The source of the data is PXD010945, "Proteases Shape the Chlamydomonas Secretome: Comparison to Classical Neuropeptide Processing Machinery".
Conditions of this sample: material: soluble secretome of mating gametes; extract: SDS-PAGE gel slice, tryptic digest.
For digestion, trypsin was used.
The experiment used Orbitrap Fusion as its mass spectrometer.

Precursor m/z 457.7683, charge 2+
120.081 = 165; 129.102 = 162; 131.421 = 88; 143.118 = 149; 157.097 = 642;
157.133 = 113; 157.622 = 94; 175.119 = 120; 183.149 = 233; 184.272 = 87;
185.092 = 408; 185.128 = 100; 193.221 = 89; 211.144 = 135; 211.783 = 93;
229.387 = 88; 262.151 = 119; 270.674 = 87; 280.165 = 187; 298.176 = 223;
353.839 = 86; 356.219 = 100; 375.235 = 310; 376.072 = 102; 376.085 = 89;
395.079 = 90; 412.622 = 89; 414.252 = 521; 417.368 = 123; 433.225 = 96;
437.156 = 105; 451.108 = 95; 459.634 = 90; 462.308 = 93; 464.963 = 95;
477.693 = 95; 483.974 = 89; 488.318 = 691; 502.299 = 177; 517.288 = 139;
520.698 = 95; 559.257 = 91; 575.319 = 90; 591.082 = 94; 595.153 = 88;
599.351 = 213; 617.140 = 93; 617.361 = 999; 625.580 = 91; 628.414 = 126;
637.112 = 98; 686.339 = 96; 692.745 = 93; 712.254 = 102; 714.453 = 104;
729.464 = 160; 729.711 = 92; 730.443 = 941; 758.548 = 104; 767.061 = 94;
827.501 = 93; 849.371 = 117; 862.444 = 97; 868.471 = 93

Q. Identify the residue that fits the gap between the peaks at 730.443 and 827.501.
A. The gap equals 97.058 and corresponds to proline (P), which has a residue mass of 97.053.

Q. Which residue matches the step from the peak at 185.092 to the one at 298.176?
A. Here the gap is 113.084, a match for leucine or isoleucine (L/I) with its residue mass of 113.084.

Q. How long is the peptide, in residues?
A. Residue count: 8.

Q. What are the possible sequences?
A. SPLELLSR (confidence 0.99)

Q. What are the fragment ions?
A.
- y1, 175.119
- y2, 262.151
- y3, 375.235
- y4, 488.318
- y5, 617.361
- y6, 730.443
- y7, 827.501
- y7^2, 414.252
- b2, 185.092
- b3, 298.176
- y5-H2O, 599.351
- b3-H2O, 280.165
- a2, 157.097
- int(PL-CO), 183.149
- int(PL), 211.144
- int(LEL), 356.219

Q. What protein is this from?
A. Uncharacterized protein (CHLRE_09g401650v5, A8J1I7), residues 157 to 164.

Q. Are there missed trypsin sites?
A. The peptide contains none.